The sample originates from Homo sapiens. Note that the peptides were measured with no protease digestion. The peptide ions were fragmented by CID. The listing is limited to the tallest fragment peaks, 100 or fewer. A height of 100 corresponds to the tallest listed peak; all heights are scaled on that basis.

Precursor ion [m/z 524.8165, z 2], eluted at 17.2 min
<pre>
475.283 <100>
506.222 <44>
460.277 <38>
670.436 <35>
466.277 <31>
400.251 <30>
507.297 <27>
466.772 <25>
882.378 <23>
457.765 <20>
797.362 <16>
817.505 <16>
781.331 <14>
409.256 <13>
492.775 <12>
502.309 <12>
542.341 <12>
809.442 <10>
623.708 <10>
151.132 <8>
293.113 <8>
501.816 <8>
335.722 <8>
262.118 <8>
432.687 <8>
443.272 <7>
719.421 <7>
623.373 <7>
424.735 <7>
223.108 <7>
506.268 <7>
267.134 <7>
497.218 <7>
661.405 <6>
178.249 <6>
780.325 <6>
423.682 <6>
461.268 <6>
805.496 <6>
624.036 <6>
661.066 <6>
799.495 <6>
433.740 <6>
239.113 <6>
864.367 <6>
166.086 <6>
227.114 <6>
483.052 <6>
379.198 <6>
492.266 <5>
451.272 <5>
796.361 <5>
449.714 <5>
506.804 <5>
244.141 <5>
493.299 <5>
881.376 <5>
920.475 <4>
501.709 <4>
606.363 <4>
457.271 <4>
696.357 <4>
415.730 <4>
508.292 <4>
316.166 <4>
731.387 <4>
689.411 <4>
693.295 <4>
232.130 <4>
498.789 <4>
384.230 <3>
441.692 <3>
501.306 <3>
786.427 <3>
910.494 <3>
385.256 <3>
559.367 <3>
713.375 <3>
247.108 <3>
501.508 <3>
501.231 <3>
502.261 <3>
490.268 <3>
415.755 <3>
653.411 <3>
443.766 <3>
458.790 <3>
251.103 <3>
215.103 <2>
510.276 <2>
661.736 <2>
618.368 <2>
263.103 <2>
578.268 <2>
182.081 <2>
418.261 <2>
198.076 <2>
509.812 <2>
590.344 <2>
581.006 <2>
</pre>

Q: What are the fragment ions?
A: y2 +NV at 232.13 | y3 +F at 379.20 | y4 +K at 507.30 | y5 +V at 606.36 | y7 +AK at 805.50 | b2 +SR at 244.14 | b4 +AK at 443.27 | b5 +V at 542.34 | b6 +K at 670.44 | b6 2+ at 335.72 | b7 +F at 817.51 | b7 2+ at 409.26 | b8 2+ +N at 466.28 | y2-NH3 at 215.10 | y4-NH3 at 490.27 | b2-NH3 at 227.11 | b6-NH3 at 653.41 | b7-H2O at 799.50 | b7-H2O 2+ at 400.25 | b8-H2O 2+ at 457.27 | b8-NH3 2+ at 457.77

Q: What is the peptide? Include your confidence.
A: SRAKVKFNV (confidence 0.99)
Probably co-isolated: SYNRGDSTF, charge 2, m/z 523.73; its peaks: y1 at 166.09 | b2 at 251.10 | y2 at 267.13 | b5 at 578.27 | b6 at 693.30 | b7 at 780.33 | y7 at 796.36 | b8 at 881.38